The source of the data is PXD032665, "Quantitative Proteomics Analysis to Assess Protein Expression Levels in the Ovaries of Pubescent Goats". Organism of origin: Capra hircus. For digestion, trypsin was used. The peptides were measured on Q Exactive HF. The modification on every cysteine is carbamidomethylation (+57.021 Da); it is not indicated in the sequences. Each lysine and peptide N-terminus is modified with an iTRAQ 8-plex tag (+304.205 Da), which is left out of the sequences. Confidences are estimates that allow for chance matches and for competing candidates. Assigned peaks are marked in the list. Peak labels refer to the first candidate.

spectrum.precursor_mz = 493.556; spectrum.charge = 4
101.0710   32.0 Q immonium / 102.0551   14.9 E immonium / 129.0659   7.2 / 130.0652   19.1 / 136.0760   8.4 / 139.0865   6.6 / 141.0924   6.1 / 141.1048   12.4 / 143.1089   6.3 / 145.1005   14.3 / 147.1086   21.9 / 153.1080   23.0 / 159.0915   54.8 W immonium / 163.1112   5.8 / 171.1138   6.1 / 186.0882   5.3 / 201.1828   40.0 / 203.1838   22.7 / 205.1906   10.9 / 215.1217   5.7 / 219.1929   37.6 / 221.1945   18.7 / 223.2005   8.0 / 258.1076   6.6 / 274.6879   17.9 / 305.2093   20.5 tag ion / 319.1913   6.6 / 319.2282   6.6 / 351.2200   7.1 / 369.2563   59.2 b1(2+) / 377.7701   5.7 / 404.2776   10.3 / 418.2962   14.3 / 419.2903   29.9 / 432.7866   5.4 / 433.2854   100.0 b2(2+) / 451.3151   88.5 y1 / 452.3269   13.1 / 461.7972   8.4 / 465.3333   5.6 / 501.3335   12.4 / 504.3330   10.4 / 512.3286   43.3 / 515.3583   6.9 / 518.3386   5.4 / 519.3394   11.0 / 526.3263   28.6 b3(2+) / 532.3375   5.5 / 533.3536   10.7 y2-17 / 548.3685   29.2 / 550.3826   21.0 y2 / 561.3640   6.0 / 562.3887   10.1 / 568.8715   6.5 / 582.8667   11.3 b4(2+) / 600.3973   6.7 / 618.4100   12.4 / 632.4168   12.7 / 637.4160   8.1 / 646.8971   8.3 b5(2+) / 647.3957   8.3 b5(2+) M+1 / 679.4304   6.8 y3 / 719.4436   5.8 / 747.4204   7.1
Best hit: KQWLQEVK - 0.99
Modified residues: only the fixed ones
Chemical formula: C70[13C]21H151N22[15N]3O22
Explained intensity: 43%
Bonds covered: 7 of 7
Measured neutral mass: 1970.195 Da
Order not shown by the fragments: none